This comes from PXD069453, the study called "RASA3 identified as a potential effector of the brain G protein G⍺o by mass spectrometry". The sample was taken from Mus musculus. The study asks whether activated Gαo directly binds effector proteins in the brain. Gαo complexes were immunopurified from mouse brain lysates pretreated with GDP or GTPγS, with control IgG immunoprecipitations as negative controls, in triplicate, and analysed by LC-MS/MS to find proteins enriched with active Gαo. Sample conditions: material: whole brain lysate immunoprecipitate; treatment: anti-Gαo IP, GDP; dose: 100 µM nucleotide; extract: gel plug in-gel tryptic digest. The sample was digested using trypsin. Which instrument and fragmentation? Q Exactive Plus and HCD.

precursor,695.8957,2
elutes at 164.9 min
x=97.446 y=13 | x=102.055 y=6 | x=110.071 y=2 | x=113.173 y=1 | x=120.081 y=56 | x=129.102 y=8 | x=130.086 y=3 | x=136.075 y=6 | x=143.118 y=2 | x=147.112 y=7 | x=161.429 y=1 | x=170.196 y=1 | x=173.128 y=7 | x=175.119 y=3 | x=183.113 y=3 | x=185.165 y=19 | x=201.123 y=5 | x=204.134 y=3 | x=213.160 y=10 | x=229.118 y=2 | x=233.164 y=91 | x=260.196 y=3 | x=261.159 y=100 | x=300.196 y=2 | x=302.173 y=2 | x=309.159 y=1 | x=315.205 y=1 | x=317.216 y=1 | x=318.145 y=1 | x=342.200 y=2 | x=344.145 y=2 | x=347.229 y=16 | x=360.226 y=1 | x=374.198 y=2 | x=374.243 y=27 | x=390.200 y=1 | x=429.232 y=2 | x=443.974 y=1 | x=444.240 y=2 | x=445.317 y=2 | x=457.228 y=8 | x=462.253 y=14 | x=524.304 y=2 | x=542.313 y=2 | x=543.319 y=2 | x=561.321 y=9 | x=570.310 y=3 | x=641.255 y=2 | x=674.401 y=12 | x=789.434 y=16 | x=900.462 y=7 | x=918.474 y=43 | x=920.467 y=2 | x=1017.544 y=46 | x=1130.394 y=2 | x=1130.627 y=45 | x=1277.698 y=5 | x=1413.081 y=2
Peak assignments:
- 147.11: y1
- 260.20: y2
- 347.23: y3
- 462.25: y4
- 561.32: y5
- 674.40: y6
- 789.43: y7
- 918.47: y8
- 1017.54: y9
- 1130.63: y10
- 1277.70: y11
- 261.16: b2
- 374.24: b3
- 129.10: y1-H2O
- 130.09: y1-NH3
- 444.24: y4-H2O
- 900.46: y8-H2O
- 233.16: a2
- 173.13: int(SL-CO)
- 183.11: int(SL-H2O)
- 185.17: int(LV-CO)
- 201.12: int(SL)
- 213.16: int(LV)
- 229.12: int(VE)
- 342.20: int(LVE)
- 344.15: int(VED)
- 360.23: int(FLV)
- 457.23: int(LVED)
- 102.06: imm. E
- 120.08: imm. F
Top hit: LFLVEDLVDSLK
Chance of being right: 99%
PTMs: none
Chemical formula: C65H107N13O20
Calculated monoisotopic mass: 1389.7755 Da
Species: Mus musculus